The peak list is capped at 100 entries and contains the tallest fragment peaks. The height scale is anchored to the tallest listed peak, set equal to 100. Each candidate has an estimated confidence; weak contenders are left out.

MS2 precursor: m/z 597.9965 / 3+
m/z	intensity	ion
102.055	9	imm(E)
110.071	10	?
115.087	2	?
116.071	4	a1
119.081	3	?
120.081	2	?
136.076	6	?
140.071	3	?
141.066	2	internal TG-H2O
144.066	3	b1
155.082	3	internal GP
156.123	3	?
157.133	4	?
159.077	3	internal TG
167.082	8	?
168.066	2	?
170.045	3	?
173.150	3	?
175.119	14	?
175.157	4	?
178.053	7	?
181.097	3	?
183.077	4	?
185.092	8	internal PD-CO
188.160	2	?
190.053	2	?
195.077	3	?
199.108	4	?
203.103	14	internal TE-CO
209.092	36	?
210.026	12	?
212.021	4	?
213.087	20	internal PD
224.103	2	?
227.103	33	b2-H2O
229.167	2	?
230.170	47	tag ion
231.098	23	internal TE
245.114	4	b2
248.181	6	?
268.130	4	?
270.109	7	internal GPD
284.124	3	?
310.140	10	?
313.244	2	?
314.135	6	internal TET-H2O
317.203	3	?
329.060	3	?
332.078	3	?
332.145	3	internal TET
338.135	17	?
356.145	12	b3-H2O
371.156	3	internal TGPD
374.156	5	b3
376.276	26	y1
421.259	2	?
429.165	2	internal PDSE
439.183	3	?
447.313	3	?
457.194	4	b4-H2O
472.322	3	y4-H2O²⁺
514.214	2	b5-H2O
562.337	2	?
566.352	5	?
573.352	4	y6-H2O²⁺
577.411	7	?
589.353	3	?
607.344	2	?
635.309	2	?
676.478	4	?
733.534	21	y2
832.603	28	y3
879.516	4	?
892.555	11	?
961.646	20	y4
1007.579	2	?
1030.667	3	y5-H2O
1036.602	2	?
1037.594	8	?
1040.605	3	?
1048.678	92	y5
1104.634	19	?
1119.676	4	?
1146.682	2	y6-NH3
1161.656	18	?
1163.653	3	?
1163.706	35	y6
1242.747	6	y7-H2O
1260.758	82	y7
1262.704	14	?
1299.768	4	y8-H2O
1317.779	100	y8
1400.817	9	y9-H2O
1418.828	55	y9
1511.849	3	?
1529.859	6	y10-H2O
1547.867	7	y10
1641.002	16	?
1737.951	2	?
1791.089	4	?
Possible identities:
1. (ac)-TTETGPDSEVK(tmt)K(tmt) [0.99]
PTMs: acetylation on the N-terminus, a TMT 6/10/11-plex tag on K11 and a TMT 6/10/11-plex tag on K12
Monoisotopic mass: 1790.9668 Da
Bond coverage: 11 of 11
Protein match: Band 4.1-like protein 1 (EPB41L1, Q9H4G0)
Residues the ladder does not order: none

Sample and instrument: This one is from Homo sapiens. Experimental condition: material: esophageal biopsy; multiplexed: Barrett's esophagus, paired adjacent normal and non-Barrett's control biopsies. The sample was digested using trypsin. Instrument: Q Exactive HF-X. Peaks come from MaxQuant's processed lists, in which most multiply charged fragments are given as 1+.